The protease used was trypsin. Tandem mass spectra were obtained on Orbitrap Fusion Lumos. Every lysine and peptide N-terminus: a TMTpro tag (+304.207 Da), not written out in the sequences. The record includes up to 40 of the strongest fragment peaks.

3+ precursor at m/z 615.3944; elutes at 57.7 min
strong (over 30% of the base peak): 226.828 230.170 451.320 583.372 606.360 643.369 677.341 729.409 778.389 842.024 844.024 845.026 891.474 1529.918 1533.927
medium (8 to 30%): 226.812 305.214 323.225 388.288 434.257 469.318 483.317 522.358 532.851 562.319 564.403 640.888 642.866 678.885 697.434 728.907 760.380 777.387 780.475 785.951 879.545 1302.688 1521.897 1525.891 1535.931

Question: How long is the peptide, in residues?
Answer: It has 8 residues.

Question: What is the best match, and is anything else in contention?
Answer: {"EKVVSELK": "very high, 99%"}

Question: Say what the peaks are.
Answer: 305.214 -> intact tag; 434.257 -> b1; 451.320 -> y1; 483.317 -> b3^2; 532.851 -> b4^2; 564.403 -> y2; 640.888 -> b6^2; 697.434 -> b7^2; 780.475 -> y4; 879.545 -> y5